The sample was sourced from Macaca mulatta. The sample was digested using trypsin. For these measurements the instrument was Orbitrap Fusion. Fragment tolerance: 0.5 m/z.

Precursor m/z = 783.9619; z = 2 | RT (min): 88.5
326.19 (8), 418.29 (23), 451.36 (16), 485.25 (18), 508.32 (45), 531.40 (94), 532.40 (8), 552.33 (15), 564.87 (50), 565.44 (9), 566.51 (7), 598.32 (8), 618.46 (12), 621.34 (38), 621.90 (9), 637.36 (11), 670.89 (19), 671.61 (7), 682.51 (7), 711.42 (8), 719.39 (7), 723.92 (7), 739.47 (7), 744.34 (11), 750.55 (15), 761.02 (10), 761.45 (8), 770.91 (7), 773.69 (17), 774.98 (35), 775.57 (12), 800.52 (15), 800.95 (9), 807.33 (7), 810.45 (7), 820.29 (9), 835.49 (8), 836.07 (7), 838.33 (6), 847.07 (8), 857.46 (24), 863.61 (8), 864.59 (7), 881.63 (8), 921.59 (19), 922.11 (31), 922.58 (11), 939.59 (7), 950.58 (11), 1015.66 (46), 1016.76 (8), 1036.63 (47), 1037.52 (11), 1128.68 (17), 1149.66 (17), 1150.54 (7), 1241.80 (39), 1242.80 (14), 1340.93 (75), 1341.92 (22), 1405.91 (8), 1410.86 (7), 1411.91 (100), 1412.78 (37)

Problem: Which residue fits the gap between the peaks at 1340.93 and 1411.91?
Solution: Spacing 70.98 -> alanine (A), residue mass 71.04.

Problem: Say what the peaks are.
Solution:
326.19,y3
552.33,y5
939.59,y9
1036.63,y10
1149.66,y11
418.29,b1
531.40,b2
1015.66,b7
1128.68,b8
1241.80,b9
1340.93,b10
1411.91,b11
921.59,y9-H2O
774.98,precursor-H2O++
532.40,b2 isotope
1016.76,b7 isotope
1037.52,y10 isotope
1150.54,y11 isotope
1242.80,b9 isotope
1341.92,b10 isotope
1412.78,b11 isotope

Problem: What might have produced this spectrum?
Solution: (+304.21)-LLPGQSDLLVAH
Assignment confidence: 0.99

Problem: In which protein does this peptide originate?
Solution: Phospholipase B-like (PLBD2, A0A5F7ZMA3), residues 250 to 261; the same sequence is also encoded elsewhere (other genes: 1).

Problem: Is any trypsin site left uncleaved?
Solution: There are none.

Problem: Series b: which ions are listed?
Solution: b1, b2, b7, b8, b9, b10 and b11.